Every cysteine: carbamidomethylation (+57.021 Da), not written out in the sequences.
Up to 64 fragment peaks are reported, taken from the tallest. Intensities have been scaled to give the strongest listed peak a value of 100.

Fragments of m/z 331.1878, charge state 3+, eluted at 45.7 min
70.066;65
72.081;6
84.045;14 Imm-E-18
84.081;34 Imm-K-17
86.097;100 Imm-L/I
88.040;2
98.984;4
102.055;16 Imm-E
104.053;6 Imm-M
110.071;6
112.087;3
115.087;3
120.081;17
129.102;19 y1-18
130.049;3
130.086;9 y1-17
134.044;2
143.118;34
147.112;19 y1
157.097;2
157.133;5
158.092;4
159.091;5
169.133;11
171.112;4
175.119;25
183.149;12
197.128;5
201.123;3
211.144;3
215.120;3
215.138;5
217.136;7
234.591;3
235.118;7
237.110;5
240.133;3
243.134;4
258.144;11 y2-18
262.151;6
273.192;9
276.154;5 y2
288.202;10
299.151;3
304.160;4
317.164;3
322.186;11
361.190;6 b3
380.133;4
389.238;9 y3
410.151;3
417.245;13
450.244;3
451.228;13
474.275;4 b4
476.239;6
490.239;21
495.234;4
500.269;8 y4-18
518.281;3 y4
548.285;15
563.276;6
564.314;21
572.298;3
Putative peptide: KTMLELEK
Conf.: secure, 99%
Other possibilities: none
Monoisotopic mass: 990.5420 Da; Mass error: -0.4 ppm; Explained intensity: 38%; Bonds covered: 5 of 7; Protein match: Secernin-1 (Scrn1, Q9CZC8); Position in protein: 370-377; Stretches of unproven order: K1-M3

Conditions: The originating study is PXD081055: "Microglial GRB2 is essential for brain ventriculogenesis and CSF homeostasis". Organism of origin: Mus musculus. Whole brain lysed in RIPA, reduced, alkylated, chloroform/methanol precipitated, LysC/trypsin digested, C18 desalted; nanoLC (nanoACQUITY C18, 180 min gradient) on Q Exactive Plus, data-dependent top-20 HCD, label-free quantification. The sample: material: whole brain; genotype: wild type (Grb2 fl/fl control). Enzymatic digestion was performed using trypsin. The instrument in this experiment was Q Exactive Plus; ions were fragmented by HCD.